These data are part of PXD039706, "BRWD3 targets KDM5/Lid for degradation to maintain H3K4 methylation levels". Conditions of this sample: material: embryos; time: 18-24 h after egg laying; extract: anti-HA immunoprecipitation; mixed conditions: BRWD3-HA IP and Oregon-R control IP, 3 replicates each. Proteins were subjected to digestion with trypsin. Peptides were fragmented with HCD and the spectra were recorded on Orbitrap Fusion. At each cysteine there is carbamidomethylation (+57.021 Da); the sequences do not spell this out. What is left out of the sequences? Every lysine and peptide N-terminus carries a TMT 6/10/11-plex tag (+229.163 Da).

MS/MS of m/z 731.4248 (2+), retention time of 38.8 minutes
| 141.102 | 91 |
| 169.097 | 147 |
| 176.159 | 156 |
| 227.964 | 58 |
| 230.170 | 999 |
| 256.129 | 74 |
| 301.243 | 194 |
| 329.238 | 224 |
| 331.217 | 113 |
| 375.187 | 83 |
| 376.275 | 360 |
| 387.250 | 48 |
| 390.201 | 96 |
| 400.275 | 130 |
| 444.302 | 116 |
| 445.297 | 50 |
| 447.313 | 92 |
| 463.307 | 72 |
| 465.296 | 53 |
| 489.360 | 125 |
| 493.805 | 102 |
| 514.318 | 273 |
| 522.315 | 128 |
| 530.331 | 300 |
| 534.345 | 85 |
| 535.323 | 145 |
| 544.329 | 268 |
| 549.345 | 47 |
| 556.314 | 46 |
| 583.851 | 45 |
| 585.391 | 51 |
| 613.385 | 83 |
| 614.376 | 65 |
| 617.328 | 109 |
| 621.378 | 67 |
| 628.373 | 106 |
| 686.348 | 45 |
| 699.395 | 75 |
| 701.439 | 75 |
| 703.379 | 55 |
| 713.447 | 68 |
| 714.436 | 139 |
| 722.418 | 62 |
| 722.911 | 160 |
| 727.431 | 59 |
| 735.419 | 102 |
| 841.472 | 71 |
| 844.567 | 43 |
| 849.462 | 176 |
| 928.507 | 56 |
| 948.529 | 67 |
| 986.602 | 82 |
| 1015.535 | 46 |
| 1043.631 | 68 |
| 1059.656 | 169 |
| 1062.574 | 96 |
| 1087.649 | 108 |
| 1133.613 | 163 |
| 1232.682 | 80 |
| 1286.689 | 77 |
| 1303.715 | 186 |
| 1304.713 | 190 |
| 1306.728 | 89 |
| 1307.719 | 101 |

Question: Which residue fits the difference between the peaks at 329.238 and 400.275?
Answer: gap=71.037; residue=alanine (A); residue mass=71.037

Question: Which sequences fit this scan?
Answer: VANVNNSSAK
Certainty: near certain
Alternative assignments: none close

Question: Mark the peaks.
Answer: y1 +K at 376.275; y2 +A at 447.313; y3 +S at 534.345; y4 +S at 621.378; y5 +N at 735.419; y6 +N at 849.462; y7 +V at 948.529; y8 +N at 1062.574; y9 +A at 1133.613; b1 +V at 329.238; b2 +A at 400.275; b3 +N at 514.318; b4 +V at 613.385; b5 +N at 727.431; b6 +N at 841.472; b7 +S at 928.507; b8 +S at 1015.535; a1 at 301.243; a4 at 585.391; precursor-H2O²⁺ at 722.418; precursor-NH3²⁺ at 722.911; tag ion at 230.170

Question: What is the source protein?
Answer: DENN domain-containing protein Crag (Crag, Q9W3D3), residues 125 to 134.

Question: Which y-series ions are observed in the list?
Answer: y1, y2, y3, y4, y5, y6, y7, y8 and y9.

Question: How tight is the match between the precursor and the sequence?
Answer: Computed m/z 731.4249, giving -0.2 ppm error.

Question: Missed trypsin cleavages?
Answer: Missed cleavages: none.